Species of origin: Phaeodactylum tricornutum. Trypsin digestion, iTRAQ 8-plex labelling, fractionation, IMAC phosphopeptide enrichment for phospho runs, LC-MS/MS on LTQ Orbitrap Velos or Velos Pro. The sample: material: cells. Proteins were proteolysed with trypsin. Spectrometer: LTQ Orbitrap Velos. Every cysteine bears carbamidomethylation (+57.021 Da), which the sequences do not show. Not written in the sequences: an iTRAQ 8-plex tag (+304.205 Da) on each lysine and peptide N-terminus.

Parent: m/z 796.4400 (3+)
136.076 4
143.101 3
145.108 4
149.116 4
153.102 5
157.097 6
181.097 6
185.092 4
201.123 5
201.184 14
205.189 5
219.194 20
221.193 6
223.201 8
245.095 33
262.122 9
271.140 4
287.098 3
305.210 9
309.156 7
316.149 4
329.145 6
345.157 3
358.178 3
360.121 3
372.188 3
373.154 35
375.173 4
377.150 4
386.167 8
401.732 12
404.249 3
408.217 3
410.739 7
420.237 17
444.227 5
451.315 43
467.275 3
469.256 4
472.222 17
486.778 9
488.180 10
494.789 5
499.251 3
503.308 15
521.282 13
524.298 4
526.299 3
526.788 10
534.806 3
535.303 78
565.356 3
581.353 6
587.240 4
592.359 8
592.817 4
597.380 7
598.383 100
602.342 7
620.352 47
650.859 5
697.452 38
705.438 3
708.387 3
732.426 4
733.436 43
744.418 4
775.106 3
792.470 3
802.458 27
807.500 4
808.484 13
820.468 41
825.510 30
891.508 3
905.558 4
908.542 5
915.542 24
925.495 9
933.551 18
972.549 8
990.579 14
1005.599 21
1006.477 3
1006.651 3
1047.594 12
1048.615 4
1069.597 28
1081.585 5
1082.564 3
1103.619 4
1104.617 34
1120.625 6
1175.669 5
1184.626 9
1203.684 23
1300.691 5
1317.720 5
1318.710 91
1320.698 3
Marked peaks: {"y1 +K": 451.315, "y2 +F": 598.383, "y3 +V": 697.452, "y4 +Q": 825.510, "y5 +M[Oxidation]": 972.549, "y5^2": 486.778, "y6 +P": 1069.597, "y6^2": 535.303, "y7 +D": 1184.626, "y7^2": 592.817, "b1 +D": 420.237, "b2 +T": 521.282, "b3 +V": 620.352, "b4 +L": 733.436, "b5 +S": 820.468, "b6 +L": 933.551, "b7 +G": 990.579, "b8 +G": 1047.594, "b9 +G": 1104.617, "b10 +V": 1203.684, "b11 +D": 1318.710, "y2-NH3": 581.353, "y4-H2O": 807.500, "y4-NH3": 808.484, "y5-CH4SO": 908.542, "y6-CH4SO": 1005.599, "y6-NH3^2": 526.788, "y7-CH4SO": 1120.625, "y15-NH3^2": 925.495, "b3-H2O": 602.342, "b5-H2O": 802.458, "b6-H2O": 915.542, "b11-H2O": 1300.691, "a3": 592.359, "a4": 705.438, "a5": 792.470, "a6": 905.558, "prec-CH4SO^3": 775.106, "internal-GV": 157.097, "internal-TV": 201.123, "internal-PM[Oxidation]": 245.095, "internal-GGGV": 271.140, "internal-GGVD": 329.145, "internal-DPM[Oxidation]": 360.121, "internal-PM[Oxidation]Q": 373.154, "internal-PM[Oxidation]QV": 472.222, "internal-DPM[Oxidation]Q": 488.180, "cleaved tag": 305.210}
Sequence: DTVLSLGGGVDPM[Oxidation]QVFK (confidence 99%)
Modifications: oxidation on M13
Calculated mass: 2386.3028 Da
Precursor error: -1.9 ppm
Explained intensity: 78%
Protein: oligopeptidase A (PHATRDRAFT_8670, B7FPG9)
Location: 691-707
Precursor neutral mass: 2386.298 Da